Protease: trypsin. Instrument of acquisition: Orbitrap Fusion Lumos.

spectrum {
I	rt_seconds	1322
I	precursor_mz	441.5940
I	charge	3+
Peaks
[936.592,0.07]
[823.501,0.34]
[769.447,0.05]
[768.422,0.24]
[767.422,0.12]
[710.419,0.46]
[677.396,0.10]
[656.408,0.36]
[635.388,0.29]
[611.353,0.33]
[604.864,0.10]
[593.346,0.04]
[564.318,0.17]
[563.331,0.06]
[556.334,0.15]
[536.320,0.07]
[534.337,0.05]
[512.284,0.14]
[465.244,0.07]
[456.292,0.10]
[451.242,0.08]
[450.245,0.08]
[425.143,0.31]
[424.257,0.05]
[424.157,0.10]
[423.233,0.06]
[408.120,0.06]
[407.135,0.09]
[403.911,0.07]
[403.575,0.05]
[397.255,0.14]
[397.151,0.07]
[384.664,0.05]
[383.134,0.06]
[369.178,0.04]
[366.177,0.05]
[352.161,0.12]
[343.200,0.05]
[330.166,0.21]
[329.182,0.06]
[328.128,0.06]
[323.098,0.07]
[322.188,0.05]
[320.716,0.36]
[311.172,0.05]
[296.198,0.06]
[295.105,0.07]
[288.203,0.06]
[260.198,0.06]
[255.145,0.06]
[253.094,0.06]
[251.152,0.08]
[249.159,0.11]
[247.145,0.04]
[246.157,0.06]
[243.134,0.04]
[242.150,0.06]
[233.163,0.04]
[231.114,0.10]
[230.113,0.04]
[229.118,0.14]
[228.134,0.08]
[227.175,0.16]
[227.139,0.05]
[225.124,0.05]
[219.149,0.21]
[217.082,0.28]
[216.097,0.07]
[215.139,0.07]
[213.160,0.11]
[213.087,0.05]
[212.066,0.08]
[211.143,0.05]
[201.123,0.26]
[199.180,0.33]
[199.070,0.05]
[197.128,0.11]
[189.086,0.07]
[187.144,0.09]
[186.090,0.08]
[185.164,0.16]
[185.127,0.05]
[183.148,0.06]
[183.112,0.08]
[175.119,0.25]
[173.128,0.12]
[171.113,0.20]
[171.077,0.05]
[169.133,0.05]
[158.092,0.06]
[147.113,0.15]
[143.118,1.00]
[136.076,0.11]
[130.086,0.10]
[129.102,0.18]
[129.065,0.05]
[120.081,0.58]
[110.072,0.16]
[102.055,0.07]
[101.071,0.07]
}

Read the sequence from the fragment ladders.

With m/z 441.5940 and charge 3+, the precursor has a neutral mass of 1321.760 Da.

y ladder from the C-terminus, baseline water + proton = 19.018:
y1 147.113: +128.095 = K
y2 260.198: +113.085 = L/I
y3 397.255: +137.057 = H
y4 512.284: +115.029 = D
y5 611.353: +99.069 = V
y6 710.419: +99.066 = V
y7 823.501: +113.082 = L/I
y8 936.592: +113.091 = L/I
MH+ exceeds the last y ion by 386.18, corresponding to a gap of unknown composition

So far the sequence reads <gap 386.18>LLVVDHLK, with masses in place of the unread parts. L is written for L/I.

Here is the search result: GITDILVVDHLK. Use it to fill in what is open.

386.18 = GITD (calculated 386.180)
Whole peptide: calculated 1321.761 Da, measured 1321.760.

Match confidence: 0.99
Assigned peaks: 110.072 (imm H), 129.102 (y1-H2O), 130.086 (y1-NH3), 143.118 (a2), 147.113 (y1), 171.113 (b2), 260.198 (y2), 330.166 (int. ITD), 352.161 (int. VDH), 366.177 (int. DHL), 369.178 (b4-H2O), 397.255 (y3), 465.244 (int. VDHL), 512.284 (y4), 593.346 (y5-H2O), 611.353 (y5), 710.419 (y6), 823.501 (y7), 936.592 (y8)